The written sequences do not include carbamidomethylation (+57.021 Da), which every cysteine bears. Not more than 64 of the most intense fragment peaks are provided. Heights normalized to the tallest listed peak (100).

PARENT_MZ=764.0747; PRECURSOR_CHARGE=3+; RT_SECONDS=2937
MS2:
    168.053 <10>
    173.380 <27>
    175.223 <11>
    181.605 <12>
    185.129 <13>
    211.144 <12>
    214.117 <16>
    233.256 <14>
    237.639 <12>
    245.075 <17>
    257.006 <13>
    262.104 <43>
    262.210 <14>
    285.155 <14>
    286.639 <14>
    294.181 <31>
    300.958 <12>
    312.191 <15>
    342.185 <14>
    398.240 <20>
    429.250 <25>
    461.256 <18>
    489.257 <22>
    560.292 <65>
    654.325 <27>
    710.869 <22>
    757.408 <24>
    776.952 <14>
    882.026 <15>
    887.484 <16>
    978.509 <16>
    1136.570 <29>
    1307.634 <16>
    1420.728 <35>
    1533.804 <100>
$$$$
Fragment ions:
ion	m/z
y2 +DQ	262.104
y7	757.408
b3 +AAA	214.117
b4 +A	285.155
b5 +L	398.240
b13	1307.634
b13(2+)	654.325
b14 +I	1420.728
b14(2+)	710.869
b15 +L	1533.804
y2-17	245.075
int. AL	185.129
int. LP	211.144
int. PIT-18	294.181
int. PIT	312.191
Putative IDs:
1) AAAALASGFFDREILPITLADQ [90%]
PTMs: none; Chemical formula: C104H164N26O32; Calculated monoisotopic mass: 2289.2005 Da; Intensity explained: 52%; Cleavages seen: 7 of 21; Protein match: Beta-ketoadipyl-CoA thiolase (pcaF2, A0A0D8FSY7); Protein positions: 183-204; Protein's organism: Ferrimicrobium acidiphilum; Termini: one end was not made by the enzyme

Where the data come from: The sample was sourced from Ferrimicrobium acidiphilum DSM 19497. The sample: strain: DSM 19497; material: cells. Cleaved with trypsin. The fragmentation method was HCD, and the measurements were made on Orbitrap Fusion.